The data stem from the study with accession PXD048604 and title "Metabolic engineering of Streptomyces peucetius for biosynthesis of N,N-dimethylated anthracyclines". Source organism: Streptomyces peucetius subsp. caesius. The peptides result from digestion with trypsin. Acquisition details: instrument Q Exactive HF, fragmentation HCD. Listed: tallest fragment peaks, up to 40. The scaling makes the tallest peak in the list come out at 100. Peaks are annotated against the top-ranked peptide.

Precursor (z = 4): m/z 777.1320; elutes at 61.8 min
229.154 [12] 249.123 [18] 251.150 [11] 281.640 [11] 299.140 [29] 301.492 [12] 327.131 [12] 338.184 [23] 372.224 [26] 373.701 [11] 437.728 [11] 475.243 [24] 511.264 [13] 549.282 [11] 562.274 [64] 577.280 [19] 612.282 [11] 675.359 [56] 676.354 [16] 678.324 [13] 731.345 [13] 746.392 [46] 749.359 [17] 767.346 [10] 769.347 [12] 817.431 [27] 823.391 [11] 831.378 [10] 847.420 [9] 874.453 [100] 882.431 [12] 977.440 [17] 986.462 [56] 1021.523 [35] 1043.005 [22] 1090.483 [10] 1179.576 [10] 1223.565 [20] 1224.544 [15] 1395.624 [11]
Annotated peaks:
y2 +YR	338.184
y3 +H	475.243
y4 +S	562.274
y4^2	281.640
y5 +L	675.359
y6 +A	746.392
y6^2	373.701
y7 +A	817.431
y8 +G	874.453
y8^2	437.728
y9 +F	1021.523
y9^2	511.264
b2 +YY	327.131
b4 +LH	577.280
b5 +T	678.324
b6 +A	749.359
b9 +PED	1090.483
b17^2	986.462
b18^2 +I	1043.005
b6-18	731.345
b17-18^2	977.440
a2	299.140
a4	549.282
internal LH	251.150
Peptide call: YYLHTAPEDLADRDPVDIFGAALSHYR - very strong, 99%
Elemental formula: C141H205N37O43
Error: -0.1 ppm
Cleavages seen: 14 of 26
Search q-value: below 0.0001